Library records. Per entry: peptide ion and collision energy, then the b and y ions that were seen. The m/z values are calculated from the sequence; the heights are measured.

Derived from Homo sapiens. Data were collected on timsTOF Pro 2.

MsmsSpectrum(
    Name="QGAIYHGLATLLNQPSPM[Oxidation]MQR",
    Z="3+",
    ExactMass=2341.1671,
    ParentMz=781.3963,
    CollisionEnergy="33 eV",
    peaks={431.699: (55, "y7++"), 434.218: (40, "y3"), 456.240: (89, "b9++"), 563.306: (73, "b11++"), 609.292: (62, "y10++"), 619.848: (65, "b12++"), 676.870: (100, "b13++"), 678.306: (37, "y5"), 740.899: (94, "b14++"), 808.418: (36, "y14++"), 862.391: (51, "y7"), 911.473: (27, "b9"), 990.450: (50, "y8"), 1012.521: (72, "b10"), 1125.605: (43, "b11"), 1238.689: (41, "b12"), 1352.732: (37, "b13")}
)

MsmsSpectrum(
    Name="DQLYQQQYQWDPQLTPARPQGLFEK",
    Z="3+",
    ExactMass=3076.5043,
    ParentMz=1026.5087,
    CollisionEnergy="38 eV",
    peaks={357.177: (42, "b3"), 423.224: (34, "y3"), 487.775: (12, "y8++"), 520.240: (31, "b4"), 571.819: (26, "y10++"), 648.299: (21, "b5"), 776.357: (20, "b6"), 791.441: (100, "y14++"), 904.416: (15, "b7"), 941.994: (35, "y16++"), 1195.538: (14, "b9"), 1279.643: (26, "y21++"), 1381.617: (7, "b10")}
)

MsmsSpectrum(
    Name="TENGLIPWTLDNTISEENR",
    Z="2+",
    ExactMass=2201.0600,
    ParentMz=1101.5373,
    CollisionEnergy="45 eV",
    peaks={402.162: (100, "b4"), 515.246: (48, "b5"), 547.247: (73, "y4"), 628.330: (59, "b6"), 634.279: (91, "y5"), 848.411: (53, "y7"), 911.462: (53, "b8"), 1012.510: (10, "b9"), 1077.481: (40, "y9"), 1574.745: (25, "y13")}
)

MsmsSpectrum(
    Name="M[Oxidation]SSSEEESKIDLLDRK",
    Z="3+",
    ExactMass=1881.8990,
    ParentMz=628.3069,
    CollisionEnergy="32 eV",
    peaks={303.214: (49, "y2"), 380.222: (79, "y6++"), 418.241: (78, "y3"), 531.325: (70, "y4"), 544.327: (52, "y9++"), 608.848: (51, "y10++"), 644.409: (100, "y5"), 673.370: (66, "y11++"), 759.436: (92, "y6"), 781.407: (83, "y13++"), 796.267: (32, "b7"), 824.923: (90, "y14++"), 868.439: (73, "y15++"), 872.520: (28, "y7"), 883.299: (39, "b8"), 1000.615: (44, "y8"), 1087.647: (31, "y9")}
)

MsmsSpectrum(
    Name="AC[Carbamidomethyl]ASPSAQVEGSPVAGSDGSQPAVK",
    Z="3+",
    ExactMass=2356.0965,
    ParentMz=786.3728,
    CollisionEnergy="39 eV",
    peaks={303.112: (98, "b3"), 390.144: (86, "b4"), 414.271: (100, "y4"), 574.229: (64, "b6"), 606.815: (94, "y13++"), 629.362: (56, "y6"), 645.266: (69, "b7"), 678.841: (79, "y15++"), 686.383: (65, "y7"), 773.325: (77, "b8"), 801.410: (47, "y8"), 872.393: (54, "b9"), 945.464: (99, "y10"), 984.487: (83, "y21++"), 1016.501: (67, "y11"), 1058.457: (67, "b11"), 1145.489: (40, "b12"), 1485.718: (89, "y16")}
)

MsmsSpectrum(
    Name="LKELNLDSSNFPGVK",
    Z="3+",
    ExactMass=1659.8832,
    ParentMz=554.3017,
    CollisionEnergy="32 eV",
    peaks={303.203: (51, "y3"), 371.229: (56, "b3"), 400.255: (100, "y4"), 484.313: (45, "b4"), 547.324: (80, "y5"), 598.356: (69, "b5"), 661.367: (80, "y6"), 710.359: (58, "y13++"), 711.440: (36, "b6"), 748.399: (50, "y7"), 835.431: (78, "y8"), 913.499: (41, "b8"), 950.458: (46, "y9")}
)

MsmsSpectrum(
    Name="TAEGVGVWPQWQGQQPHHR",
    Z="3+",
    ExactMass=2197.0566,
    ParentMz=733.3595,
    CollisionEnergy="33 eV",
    peaks={302.135: (97, "b3"), 359.156: (58, "b4"), 430.218: (71, "y7++"), 458.225: (66, "b5"), 515.246: (33, "b6"), 546.290: (74, "y4"), 614.314: (83, "b7"), 651.316: (48, "y10++"), 674.348: (68, "y5"), 699.842: (100, "y11++"), 792.882: (79, "y12++"), 800.394: (30, "b8"), 802.407: (37, "y6"), 842.416: (50, "y13++"), 859.428: (66, "y7"), 870.927: (66, "y14++"), 948.972: (17, "y16++"), 987.487: (27, "y8"), 1013.493: (98, "y17++")}
)

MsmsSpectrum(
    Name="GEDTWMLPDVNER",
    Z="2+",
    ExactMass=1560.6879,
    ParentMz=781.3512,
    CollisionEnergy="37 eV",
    peaks={302.098: (32, "b3"), 403.146: (27, "b4"), 418.204: (22, "y3"), 517.273: (21, "y4"), 589.225: (51, "b5"), 720.266: (18, "b6"), 729.353: (100, "y6"), 833.350: (17, "b7"), 842.437: (16, "y7"), 973.477: (22, "y8"), 1159.556: (17, "y9")}
)

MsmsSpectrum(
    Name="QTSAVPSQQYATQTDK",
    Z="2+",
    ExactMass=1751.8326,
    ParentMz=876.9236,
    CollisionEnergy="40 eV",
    peaks={262.140: (45, "y2"), 487.251: (100, "b5"), 584.304: (43, "b6"), 592.294: (65, "y5"), 663.331: (43, "y6"), 826.394: (39, "y7"), 1266.596: (4, "y11"), 1365.664: (35, "y12")}
)

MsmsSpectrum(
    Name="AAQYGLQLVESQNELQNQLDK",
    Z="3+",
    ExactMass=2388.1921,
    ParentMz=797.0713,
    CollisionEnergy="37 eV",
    peaks={262.140: (95, "y2"), 271.140: (100, "b3"), 375.224: (44, "y3"), 434.203: (55, "b4"), 491.225: (83, "b5"), 503.282: (78, "y4"), 604.309: (75, "b6"), 615.310: (80, "y10++"), 617.325: (67, "y5"), 658.826: (89, "y11++"), 723.347: (73, "y12++"), 732.367: (79, "b7"), 745.384: (80, "y6"), 845.452: (57, "b8"), 858.468: (77, "y7"), 944.520: (56, "b9"), 987.511: (47, "y8"), 1060.037: (33, "y18++"), 1073.563: (14, "b10"), 1101.553: (32, "y9"), 1160.595: (56, "b11"), 1229.612: (44, "y10"), 1288.653: (89, "b12"), 1316.644: (24, "y11"), 1445.687: (98, "y12")}
)

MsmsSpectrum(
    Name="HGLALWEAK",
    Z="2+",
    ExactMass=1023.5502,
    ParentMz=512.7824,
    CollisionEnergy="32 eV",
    peaks={218.150: (13, "y2"), 308.172: (33, "b3"), 347.193: (35, "y3"), 379.209: (32, "b4"), 492.293: (100, "b5"), 533.272: (51, "y4"), 646.356: (30, "y5"), 678.372: (25, "b6"), 717.393: (27, "y6"), 807.415: (26, "b7"), 830.477: (17, "y7"), 878.452: (32, "b8"), 887.499: (43, "y8")}
)